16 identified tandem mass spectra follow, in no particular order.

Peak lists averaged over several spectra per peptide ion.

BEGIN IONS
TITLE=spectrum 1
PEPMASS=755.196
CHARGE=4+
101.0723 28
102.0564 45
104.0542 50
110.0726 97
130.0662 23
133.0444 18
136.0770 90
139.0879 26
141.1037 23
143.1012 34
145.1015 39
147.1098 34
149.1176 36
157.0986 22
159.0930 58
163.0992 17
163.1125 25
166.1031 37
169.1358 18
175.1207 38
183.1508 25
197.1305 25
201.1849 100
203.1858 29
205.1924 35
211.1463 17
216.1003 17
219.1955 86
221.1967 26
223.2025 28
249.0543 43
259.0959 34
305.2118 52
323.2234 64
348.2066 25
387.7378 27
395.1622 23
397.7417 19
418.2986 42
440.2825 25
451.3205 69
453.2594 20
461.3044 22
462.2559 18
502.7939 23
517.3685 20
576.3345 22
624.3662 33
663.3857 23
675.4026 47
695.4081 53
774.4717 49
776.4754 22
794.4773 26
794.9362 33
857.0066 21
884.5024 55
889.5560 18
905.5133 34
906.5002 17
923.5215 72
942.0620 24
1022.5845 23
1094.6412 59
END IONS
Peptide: (itraq8)-GVYAVEVLGLGEK(itraq8)PLPGVANIGTR, 90%
Share of listed intensity explained: 28%
Bond coverage: 11 of 23
Protein match: Bifunctional riboflavin kinase/FMN adenylyltransferase (ribF, P0AG40)
Residues: 223-246
Interpreted peaks:
- 102.0564: Imm-E
- 136.0770: Imm-Y
- 175.1207: y_1
- 305.2118: whole tag
- 461.3044: b_2
- 624.3662: b_3
- 695.4081: b_4
- 794.4773: b_5
- 857.0066: y_14^2
- 884.5024: y_9
- 905.5133: b_6-18
- 923.5215: b_6
- 942.0620: y_16^2
- 1022.5845: b_7
- 1094.6412: y_11

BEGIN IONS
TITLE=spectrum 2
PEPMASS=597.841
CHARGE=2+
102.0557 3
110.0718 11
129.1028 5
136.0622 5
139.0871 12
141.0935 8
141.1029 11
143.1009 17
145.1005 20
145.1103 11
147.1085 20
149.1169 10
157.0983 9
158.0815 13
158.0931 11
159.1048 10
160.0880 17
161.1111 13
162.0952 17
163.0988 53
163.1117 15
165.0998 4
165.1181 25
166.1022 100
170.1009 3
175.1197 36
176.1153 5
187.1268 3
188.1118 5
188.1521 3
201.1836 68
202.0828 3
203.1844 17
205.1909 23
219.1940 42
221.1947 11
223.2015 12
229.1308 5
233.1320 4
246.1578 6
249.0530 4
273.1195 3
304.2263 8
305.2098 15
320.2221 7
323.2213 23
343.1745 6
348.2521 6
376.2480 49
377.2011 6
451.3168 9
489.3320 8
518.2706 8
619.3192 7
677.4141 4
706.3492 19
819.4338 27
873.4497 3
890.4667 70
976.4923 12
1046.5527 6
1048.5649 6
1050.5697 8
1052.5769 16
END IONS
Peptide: (itraq8)-ALSTASNAR, 99%
Share of listed intensity explained: 21%
Bond coverage: 6 of 8
Protein match: Multidrug resistance protein MdtE (mdtE, P37636)
Residues: 111-119
Interpreted peaks:
- 158.0931: y_1-17
- 175.1197: y_1
- 229.1308: y_2-17
- 246.1578: y_2
- 305.2098: whole tag
- 343.1745: y_3-17
- 348.2521: a_1
- 376.2480: b_1
- 489.3320: b_2
- 518.2706: y_5
- 619.3192: y_6
- 677.4141: b_4
- 706.3492: y_7
- 819.4338: y_8

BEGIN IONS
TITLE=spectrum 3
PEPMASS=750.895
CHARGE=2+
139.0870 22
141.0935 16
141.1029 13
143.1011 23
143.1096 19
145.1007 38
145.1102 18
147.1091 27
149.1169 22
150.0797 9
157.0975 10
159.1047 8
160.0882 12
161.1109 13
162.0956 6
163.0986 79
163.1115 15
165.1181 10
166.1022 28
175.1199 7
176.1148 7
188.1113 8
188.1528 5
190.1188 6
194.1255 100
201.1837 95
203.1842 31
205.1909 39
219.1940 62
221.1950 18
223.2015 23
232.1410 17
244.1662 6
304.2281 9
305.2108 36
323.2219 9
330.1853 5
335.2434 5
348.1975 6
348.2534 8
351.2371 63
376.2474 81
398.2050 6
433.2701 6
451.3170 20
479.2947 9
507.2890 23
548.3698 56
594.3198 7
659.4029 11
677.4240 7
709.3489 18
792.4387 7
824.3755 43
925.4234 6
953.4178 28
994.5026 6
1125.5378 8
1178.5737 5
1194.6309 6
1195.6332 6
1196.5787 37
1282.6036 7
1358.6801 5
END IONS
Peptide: (itraq8)-AMSDDEPK(itraq8), 99%
Share of listed intensity explained: 27%
Bond coverage: 7 of 7
Protein match: Sec-independent protein translocase protein TatA (tatA, P69428)
Residues: 42-49
Interpreted peaks:
- 305.2108: whole tag
- 348.2534: a_1
- 376.2474: b_1
- 451.3170: y_1
- 479.2947: a_2
- 507.2890: b_2
- 548.3698: y_2
- 594.3198: b_3
- 659.4029: y_3-18
- 709.3489: b_4
- 792.4387: y_4
- 824.3755: b_5
- 925.4234: a_6
- 953.4178: b_6
- 994.5026: y_6
- 1125.5378: y_7

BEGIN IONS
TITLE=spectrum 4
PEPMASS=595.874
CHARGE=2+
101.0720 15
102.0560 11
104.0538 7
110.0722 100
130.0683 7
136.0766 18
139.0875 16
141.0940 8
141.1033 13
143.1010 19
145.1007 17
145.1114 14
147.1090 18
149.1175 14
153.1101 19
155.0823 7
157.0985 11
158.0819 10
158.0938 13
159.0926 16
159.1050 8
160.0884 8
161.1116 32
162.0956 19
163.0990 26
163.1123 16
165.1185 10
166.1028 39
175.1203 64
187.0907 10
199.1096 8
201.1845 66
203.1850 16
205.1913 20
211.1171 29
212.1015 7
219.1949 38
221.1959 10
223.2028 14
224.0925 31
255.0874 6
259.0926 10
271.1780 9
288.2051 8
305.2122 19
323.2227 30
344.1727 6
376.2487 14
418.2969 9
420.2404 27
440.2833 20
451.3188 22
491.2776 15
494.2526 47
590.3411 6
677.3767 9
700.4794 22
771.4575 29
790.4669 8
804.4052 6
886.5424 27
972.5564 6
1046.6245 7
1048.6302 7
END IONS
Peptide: (itraq8)-ADVSLILR, 90%
Share of listed intensity explained: 16%
Bond coverage: 7 of 7
Protein match: Protease 3 (ptrA, P05458)
Residues: 548-555
Interpreted peaks:
- 158.0938: y_1-17
- 175.1203: y_1
- 271.1780: y_2-17
- 288.2051: y_2
- 305.2122: whole tag
- 376.2487: b_1
- 491.2776: b_2
- 590.3411: b_3
- 677.3767: b_4
- 700.4794: y_6
- 790.4669: b_5

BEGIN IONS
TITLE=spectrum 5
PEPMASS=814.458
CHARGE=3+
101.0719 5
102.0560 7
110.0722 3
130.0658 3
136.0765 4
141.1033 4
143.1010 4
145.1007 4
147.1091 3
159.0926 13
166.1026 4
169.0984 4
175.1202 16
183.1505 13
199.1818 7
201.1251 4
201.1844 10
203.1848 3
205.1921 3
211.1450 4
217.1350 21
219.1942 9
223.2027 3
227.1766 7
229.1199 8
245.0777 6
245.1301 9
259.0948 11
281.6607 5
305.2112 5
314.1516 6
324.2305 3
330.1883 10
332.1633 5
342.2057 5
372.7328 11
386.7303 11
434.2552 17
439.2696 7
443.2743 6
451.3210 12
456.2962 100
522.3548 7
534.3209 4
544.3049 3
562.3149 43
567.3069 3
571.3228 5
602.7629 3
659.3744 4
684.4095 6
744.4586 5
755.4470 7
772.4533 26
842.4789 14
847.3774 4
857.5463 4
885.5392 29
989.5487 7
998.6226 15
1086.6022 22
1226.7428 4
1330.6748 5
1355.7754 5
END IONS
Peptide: (itraq8)-EQPILLLDEPFSALDPALR, 99%
Share of listed intensity explained: 76%
Bond coverage: 16 of 18
Protein match: Thiamine import ATP-binding protein ThiQ (thiQ, P31548)
Residues: 147-165
Interpreted peaks:
- 101.0719: Imm-Q
- 102.0560: Imm-E
- 141.1033: int(PA-28)
- 169.0984: int(PA)
- 175.1202: y_1
- 183.1505: int(PI-28)
- 199.1818: int(IL-28)
- 201.1251: int(LD-28)
- 211.1450: int(PI)
- 217.1350: int(PF-28)
- 227.1766: int(IL)
- 229.1199: int(LD)
- 245.0777: int(DE)
- 245.1301: int(PF)
- 305.2112: whole tag
- 314.1516: int(PFS-18)
- 324.2305: int(PIL)
- 332.1633: int(PFS)
- 342.2057: int(LLD)
- 434.2552: b_1
- 439.2696: y_4-17
- 456.2962: y_4
- 534.3209: a_2
- 544.3049: b_2-18
- 562.3149: b_2
- 571.3228: y_5
- 659.3744: b_3
- 684.4095: y_6
- 744.4586: a_4
- 755.4470: y_7
- 772.4533: b_4
- 842.4789: y_8
- 857.5463: a_5
- 885.5392: b_5
- 989.5487: y_9
- 998.6226: b_6
- 1086.6022: y_10
- 1226.7428: b_8
- 1330.6748: y_12
- 1355.7754: b_9

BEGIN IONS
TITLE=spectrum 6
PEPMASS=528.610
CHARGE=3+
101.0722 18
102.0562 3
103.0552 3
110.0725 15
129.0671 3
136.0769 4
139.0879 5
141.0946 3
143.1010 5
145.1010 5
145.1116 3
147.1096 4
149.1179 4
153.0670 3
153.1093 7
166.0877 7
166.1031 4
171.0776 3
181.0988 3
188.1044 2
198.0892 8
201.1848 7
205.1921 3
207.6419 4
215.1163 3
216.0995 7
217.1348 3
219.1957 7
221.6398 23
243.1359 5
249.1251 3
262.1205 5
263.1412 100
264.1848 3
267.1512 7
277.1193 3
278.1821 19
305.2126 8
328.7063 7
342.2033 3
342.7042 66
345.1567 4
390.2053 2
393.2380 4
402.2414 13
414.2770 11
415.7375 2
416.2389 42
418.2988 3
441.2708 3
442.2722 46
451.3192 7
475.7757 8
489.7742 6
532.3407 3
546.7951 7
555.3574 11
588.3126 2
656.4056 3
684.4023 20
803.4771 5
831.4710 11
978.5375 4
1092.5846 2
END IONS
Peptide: (itraq8)-HLEFFNTQPF, 99%
Share of listed intensity explained: 75%
Bond coverage: 8 of 9
Protein match: PTS system mannose-specific EIID component (manZ, P69805)
Residues: 68-77
Interpreted peaks:
- 101.0722: Imm-Q
- 102.0562: Imm-E
- 110.0725: Imm-H
- 166.0877: y_1
- 188.1044: int(NT-28)
- 198.0892: int(NT-18)
- 216.0995: int(NT)
- 221.6398: b_1^2
- 243.1359: int(LE)
- 249.1251: int(EF-28)
- 262.1205: int(FN)
- 263.1412: y_2
- 277.1193: int(EF)
- 278.1821: b_2^2
- 305.2126: whole tag
- 342.7042: b_3^2
- 390.2053: int(LEF)
- 414.2770: a_1
- 416.2389: b_4^2
- 442.2722: b_1
- 489.7742: b_5^2
- 546.7951: b_6^2
- 555.3574: b_2
- 588.3126: b_7-18^2
- 656.4056: a_3
- 684.4023: b_3
- 803.4771: a_4
- 831.4710: b_4
- 978.5375: b_5
- 1092.5846: b_6

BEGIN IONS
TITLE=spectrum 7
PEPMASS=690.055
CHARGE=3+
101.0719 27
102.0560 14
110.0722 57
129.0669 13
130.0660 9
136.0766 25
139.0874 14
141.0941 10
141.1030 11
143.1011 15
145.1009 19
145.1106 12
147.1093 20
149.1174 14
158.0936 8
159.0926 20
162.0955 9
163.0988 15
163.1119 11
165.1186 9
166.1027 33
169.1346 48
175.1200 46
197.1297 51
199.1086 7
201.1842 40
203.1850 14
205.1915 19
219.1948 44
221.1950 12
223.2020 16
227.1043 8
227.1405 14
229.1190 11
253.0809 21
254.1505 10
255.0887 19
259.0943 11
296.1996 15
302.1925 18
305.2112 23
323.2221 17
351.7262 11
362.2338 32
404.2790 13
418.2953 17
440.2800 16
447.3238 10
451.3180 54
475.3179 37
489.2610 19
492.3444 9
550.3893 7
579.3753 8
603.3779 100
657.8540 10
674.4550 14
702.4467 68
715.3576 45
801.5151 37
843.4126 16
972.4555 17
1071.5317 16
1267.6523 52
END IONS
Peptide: (itraq8)-GLQVVPVVEQPEAGWR, 99%
Share of listed intensity explained: 43%
Bond coverage: 11 of 15
Protein match: NAD(P)H-flavin reductase (fre, P0AEN1)
Residues: 161-176
Interpreted peaks:
- 101.0719: Imm-Q
- 102.0560: Imm-E
- 158.0936: y_1-17
- 159.0926: Imm-W
- 175.1200: y_1
- 296.1996: int(VVP)
- 305.2112: whole tag
- 362.2338: b_1
- 447.3238: a_2
- 475.3179: b_2
- 489.2610: y_4
- 603.3779: b_3
- 674.4550: a_4
- 702.4467: b_4
- 715.3576: y_6
- 801.5151: b_5
- 843.4126: y_7
- 972.4555: y_8
- 1071.5317: y_9
- 1267.6523: y_11

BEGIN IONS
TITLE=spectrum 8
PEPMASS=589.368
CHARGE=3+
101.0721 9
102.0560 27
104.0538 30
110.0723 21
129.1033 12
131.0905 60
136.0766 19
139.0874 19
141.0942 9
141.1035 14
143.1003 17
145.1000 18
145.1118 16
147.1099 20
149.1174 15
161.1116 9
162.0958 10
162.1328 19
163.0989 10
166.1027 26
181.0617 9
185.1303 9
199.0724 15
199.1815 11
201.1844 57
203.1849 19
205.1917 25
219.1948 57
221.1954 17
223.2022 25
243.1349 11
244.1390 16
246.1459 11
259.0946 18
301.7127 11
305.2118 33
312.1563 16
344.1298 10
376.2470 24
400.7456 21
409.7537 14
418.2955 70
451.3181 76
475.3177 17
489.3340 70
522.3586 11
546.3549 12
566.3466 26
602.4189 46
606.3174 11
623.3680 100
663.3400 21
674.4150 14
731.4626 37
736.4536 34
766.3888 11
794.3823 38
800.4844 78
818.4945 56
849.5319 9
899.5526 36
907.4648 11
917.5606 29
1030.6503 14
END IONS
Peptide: (itraq8)-IALESVLLGDK(itraq8), 99%
Share of listed intensity explained: 47%
Bond coverage: 10 of 10
Protein match: Purine nucleoside phosphorylase DeoD-type (deoD, P0ABP8)
Residues: 228-238
Interpreted peaks:
- 102.0560: Imm-E
- 185.1303: int(AL)
- 243.1349: int(LE)
- 305.2118: whole tag
- 418.2955: b_1
- 451.3181: y_1
- 489.3340: b_2
- 566.3466: y_2
- 602.4189: b_3
- 623.3680: y_3
- 731.4626: b_4
- 736.4536: y_4
- 800.4844: b_5-18
- 818.4945: b_5
- 849.5319: y_5
- 899.5526: b_6-18
- 917.5606: b_6
- 1030.6503: b_7

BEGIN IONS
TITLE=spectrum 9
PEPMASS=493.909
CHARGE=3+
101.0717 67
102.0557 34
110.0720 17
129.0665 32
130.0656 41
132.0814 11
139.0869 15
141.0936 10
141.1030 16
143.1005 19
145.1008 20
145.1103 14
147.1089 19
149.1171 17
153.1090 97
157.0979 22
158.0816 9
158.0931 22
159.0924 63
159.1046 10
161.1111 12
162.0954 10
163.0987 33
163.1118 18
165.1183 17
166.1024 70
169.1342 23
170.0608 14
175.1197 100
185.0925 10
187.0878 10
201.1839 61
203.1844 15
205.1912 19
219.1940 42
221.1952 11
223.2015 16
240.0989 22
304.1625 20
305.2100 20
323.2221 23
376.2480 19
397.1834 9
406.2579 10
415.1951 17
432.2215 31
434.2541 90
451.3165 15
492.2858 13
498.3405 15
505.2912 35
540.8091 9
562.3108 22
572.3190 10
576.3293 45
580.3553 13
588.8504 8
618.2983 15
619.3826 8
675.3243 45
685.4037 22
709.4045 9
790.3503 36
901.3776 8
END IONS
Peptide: (itraq8)-EQQN(deam)GWQER, 99%
Share of listed intensity explained: 37%
Bond coverage: 8 of 8
Protein match: Cell division protein ZapB (zapB, P0AF36)
Residues: 62-70
Interpreted peaks:
- 101.0717: Imm-Q
- 102.0557: Imm-E
- 158.0931: y_1-17
- 159.0924: Imm-W
- 175.1197: y_1
- 304.1625: y_2
- 305.2100: whole tag
- 406.2579: a_1
- 415.1951: y_3-17
- 432.2215: y_3
- 434.2541: b_1
- 562.3108: b_2
- 618.2983: y_4
- 675.3243: y_5
- 790.3503: y_6
- 901.3776: y_7-17

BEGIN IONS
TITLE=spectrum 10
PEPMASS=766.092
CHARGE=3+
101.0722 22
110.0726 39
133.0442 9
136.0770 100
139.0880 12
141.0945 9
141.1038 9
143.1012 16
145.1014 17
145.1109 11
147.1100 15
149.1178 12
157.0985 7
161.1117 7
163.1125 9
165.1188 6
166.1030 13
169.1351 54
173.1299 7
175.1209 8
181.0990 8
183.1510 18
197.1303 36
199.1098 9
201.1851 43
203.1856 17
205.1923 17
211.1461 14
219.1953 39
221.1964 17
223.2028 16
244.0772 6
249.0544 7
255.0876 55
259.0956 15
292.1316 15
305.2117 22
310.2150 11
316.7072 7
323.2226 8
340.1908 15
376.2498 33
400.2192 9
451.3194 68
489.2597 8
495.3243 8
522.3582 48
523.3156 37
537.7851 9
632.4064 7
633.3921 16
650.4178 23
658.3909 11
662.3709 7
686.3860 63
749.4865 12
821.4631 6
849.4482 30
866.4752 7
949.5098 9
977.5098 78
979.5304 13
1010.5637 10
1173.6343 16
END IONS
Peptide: (itraq8)-AFYYQPVLC(cam)TVQAK(itraq8), 99%
Share of listed intensity explained: 58%
Bond coverage: 11 of 13
Protein match: PEP-dependent dihydroxyacetone kinase, phosphoryl donor subunit DhaM (dhaM, P37349)
Residues: 260-273
Interpreted peaks:
- 101.0722: Imm-Q
- 133.0442: Imm-C(cam)
- 136.0770: Imm-Y
- 169.1351: int(PV-28)
- 197.1303: int(PV)
- 292.1316: int(YQ)
- 305.2117: whole tag
- 310.2150: int(PVL)
- 376.2498: b_1
- 400.2192: int(TVQA)
- 451.3194: y_1
- 495.3243: a_2
- 522.3582: y_2
- 523.3156: b_2
- 632.4064: y_3-18
- 633.3921: y_3-17
- 650.4178: y_3
- 658.3909: a_3
- 686.3860: b_3
- 749.4865: y_4
- 821.4631: a_4
- 849.4482: b_4
- 949.5098: a_5
- 977.5098: b_5
- 1010.5637: y_6
- 1173.6343: b_7

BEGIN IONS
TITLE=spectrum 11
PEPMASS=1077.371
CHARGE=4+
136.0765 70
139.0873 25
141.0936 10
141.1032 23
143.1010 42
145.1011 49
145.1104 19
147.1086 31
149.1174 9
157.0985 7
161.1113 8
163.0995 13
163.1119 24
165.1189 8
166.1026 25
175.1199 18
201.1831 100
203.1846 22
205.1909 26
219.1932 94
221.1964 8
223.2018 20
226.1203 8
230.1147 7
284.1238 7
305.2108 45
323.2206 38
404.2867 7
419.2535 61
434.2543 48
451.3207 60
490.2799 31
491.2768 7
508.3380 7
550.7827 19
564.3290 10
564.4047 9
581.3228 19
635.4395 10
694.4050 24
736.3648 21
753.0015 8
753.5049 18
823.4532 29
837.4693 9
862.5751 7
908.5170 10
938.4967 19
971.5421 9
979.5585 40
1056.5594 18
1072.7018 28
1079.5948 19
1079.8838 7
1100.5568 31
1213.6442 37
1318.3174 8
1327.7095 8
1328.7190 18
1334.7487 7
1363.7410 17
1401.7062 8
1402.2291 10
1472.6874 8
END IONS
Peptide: (itraq8)-EFLENYLLTDEGLEAVNK(itraq8)DK(itraq8)PLGAVALK(itraq8), 90%
Share of listed intensity explained: 30%
Bond coverage: 13 of 27
Protein match: Maltose/maltodextrin-binding periplasmic protein (malE, P0AEX9)
Residues: 304-331
Interpreted peaks:
- 136.0765: Imm-Y
- 305.2108: whole tag
- 434.2543: b_1
- 451.3207: y_1
- 564.4047: y_2
- 581.3228: b_2
- 635.4395: y_3
- 694.4050: b_3
- 753.0015: y_9^2
- 823.4532: b_4
- 862.5751: y_6
- 1072.7018: y_8
- 1100.5568: b_6
- 1213.6442: b_7
- 1318.3174: y_17^2

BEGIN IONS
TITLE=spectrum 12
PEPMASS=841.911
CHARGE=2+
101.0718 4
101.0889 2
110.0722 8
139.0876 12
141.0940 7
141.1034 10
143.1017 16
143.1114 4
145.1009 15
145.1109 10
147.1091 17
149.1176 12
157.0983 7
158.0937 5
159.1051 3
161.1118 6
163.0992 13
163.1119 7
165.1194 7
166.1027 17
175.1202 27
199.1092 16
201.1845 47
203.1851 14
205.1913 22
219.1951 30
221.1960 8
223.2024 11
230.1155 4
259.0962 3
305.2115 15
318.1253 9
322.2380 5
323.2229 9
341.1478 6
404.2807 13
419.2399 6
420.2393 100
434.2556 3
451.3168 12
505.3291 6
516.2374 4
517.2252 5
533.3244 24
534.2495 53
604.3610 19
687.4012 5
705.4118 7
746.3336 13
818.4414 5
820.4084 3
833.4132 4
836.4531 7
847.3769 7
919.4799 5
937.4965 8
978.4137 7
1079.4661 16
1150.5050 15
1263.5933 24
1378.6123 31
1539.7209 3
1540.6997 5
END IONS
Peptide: (itraq8)-DLATMTPDQAC(cam)R, 99%
Share of listed intensity explained: 51%
Bond coverage: 8 of 11
Protein match: 1-deoxy-D-xylulose 5-phosphate reductoisomerase (dxr, P45568)
Residues: 197-208
Interpreted peaks:
- 101.0718: Imm-Q
- 158.0937: y_1-17
- 175.1202: y_1
- 199.1092: int(TP)
- 305.2115: whole tag
- 318.1253: y_2-17
- 341.1478: int(PDQ)
- 420.2393: b_1
- 505.3291: a_2
- 516.2374: y_4-18
- 517.2252: y_4-17
- 533.3244: b_2
- 534.2495: y_4
- 604.3610: b_3
- 687.4012: b_4-18
- 705.4118: b_4
- 746.3336: y_6
- 818.4414: b_5-18
- 833.4132: prec-17^2
- 836.4531: b_5
- 847.3769: y_7
- 919.4799: b_6-18
- 937.4965: b_6
- 978.4137: y_8
- 1079.4661: y_9
- 1150.5050: y_10
- 1263.5933: y_11

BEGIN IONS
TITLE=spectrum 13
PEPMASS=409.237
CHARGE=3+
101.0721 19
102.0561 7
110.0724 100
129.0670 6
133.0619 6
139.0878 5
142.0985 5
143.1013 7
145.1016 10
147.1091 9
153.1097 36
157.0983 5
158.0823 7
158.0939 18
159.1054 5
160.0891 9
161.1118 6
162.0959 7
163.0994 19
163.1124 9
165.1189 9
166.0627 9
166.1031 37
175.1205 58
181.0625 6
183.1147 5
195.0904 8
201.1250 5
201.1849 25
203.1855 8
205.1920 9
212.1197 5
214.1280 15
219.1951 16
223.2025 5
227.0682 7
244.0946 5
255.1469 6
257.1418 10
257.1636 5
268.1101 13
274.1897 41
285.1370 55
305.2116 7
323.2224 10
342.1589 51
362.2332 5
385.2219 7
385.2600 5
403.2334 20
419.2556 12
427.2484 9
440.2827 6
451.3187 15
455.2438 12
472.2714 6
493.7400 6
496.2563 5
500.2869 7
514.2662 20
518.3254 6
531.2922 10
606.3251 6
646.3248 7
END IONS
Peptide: (itraq8)-GGVAHDLPR, 99%
Share of listed intensity explained: 27%
Bond coverage: 6 of 8
Protein match: NADH-quinone oxidoreductase subunit C/D (nuoC, P33599)
Residues: 362-370
Interpreted peaks:
- 110.0724: Imm-H
- 158.0939: y_1-17
- 175.1205: y_1
- 255.1469: y_2-17
- 305.2116: whole tag
- 362.2332: b_1
- 385.2600: y_3
- 403.2334: prec-18^3
- 419.2556: b_2
- 500.2869: y_4
- 518.3254: b_3

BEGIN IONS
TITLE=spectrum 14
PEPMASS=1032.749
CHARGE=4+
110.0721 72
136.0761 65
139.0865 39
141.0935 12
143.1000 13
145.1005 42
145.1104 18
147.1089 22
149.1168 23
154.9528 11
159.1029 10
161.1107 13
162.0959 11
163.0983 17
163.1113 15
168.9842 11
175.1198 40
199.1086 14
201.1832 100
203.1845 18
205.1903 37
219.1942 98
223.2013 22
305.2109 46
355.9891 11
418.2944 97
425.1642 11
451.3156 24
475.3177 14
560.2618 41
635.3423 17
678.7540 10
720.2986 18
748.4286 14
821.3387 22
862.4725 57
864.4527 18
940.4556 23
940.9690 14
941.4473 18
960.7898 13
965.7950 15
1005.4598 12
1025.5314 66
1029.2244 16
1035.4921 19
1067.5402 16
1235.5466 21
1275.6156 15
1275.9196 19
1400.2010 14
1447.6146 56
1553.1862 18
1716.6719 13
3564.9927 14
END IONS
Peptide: (itraq8)-IGC(cam)INYPEC(cam)EHTELIDK(itraq8)PDETAITC(cam)PQC(cam)R, 99%
Share of listed intensity explained: 47%
Bond coverage: 15 of 28
Protein match: Uncharacterized protein YrdD (yrdD, P45771)
Residues: 82-110
Interpreted peaks:
- 110.0721: Imm-H
- 136.0761: Imm-Y
- 175.1198: y_1
- 305.2109: whole tag
- 418.2944: b_1
- 475.3177: b_2
- 560.2618: y_4
- 635.3423: b_3
- 720.2986: y_5
- 748.4286: b_4
- 821.3387: y_6
- 862.4725: b_5
- 940.4556: y_13^2
- 940.9690: y_13^2 13C
- 1005.4598: y_8
- 1025.5314: b_6
- 1067.5402: b_15^2
- 1235.5466: y_10
- 1447.6146: y_12

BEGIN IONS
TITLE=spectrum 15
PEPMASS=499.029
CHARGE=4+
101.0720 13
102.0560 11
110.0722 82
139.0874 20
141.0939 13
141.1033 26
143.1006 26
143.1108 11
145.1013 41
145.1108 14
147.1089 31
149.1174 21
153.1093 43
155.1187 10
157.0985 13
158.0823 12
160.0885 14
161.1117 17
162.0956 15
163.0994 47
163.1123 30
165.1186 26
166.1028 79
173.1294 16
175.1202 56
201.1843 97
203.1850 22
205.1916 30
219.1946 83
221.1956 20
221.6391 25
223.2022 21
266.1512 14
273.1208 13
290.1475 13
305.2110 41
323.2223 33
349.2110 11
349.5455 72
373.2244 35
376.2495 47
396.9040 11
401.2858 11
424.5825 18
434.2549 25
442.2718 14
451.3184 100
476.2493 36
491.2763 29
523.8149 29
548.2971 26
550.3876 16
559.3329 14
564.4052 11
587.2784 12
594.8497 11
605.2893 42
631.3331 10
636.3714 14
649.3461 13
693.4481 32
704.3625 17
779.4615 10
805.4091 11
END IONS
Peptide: (itraq8)-HK(itraq8)GDAATVESVDR, 99%
Share of listed intensity explained: 31%
Bond coverage: 9 of 12
Protein match: Hydrogenase-1 large chain (hyaB, P0ACD8)
Residues: 421-433
Interpreted peaks:
- 102.0560: Imm-E
- 110.0722: Imm-H
- 175.1202: y_1
- 221.6391: b_1^2
- 273.1208: y_2-17
- 290.1475: y_2
- 305.2110: whole tag
- 349.5455: b_4^3
- 373.2244: b_5^3
- 396.9040: b_6^3
- 442.2718: b_1
- 476.2493: y_4
- 523.8149: b_4^2
- 559.3329: b_5^2
- 587.2784: y_5-18
- 594.8497: b_6^2
- 605.2893: y_5
- 636.3714: b_7-18^2
- 704.3625: y_6
- 805.4091: y_7

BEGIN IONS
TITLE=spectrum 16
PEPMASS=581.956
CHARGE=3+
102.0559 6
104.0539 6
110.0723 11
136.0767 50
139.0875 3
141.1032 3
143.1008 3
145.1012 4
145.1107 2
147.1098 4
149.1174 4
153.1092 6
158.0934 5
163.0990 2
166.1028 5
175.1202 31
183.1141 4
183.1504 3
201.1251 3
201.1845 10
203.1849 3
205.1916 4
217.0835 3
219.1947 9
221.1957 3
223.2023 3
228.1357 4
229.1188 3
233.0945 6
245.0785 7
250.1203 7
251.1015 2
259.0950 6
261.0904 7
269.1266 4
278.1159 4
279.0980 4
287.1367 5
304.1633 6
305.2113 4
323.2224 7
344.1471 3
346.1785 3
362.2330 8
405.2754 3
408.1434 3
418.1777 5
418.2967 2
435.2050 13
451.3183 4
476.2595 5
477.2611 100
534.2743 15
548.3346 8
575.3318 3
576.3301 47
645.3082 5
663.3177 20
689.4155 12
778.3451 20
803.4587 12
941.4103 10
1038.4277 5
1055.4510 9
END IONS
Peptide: (itraq8)-GDVLNYDEVMER, 99%
Share of listed intensity explained: 79%
Bond coverage: 11 of 11
Protein match: Formate acetyltransferase 1 (pflB, P09373)
Residues: 468-479
Interpreted peaks:
- 102.0559: Imm-E
- 104.0539: Imm-M
- 136.0767: Imm-Y
- 158.0934: y_1-17
- 175.1202: y_1
- 201.1251: int(EV-28)
- 217.0835: int(DE-28)
- 228.1357: int(LN)
- 229.1188: int(EV)
- 233.0945: int(ME-28)
- 245.0785: int(DE)
- 250.1203: int(NY-28)
- 251.1015: int(YD-28)
- 261.0904: int(ME)
- 278.1159: int(NY)
- 279.0980: int(YD)
- 287.1367: y_2-17
- 304.1633: y_2
- 305.2113: whole tag
- 344.1471: int(DEV)
- 362.2330: b_1
- 408.1434: int(YDE)
- 418.1777: y_3-17
- 435.2050: y_3
- 477.2611: b_2
- 534.2743: y_4
- 548.3346: a_3
- 576.3301: b_3
- 645.3082: y_5-18
- 663.3177: y_5
- 689.4155: b_4
- 778.3451: y_6
- 803.4587: b_5
- 941.4103: y_7
- 1038.4277: y_8-17
- 1055.4510: y_8

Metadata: The sample was taken from Escherichia coli. Fragmentation method: HCD.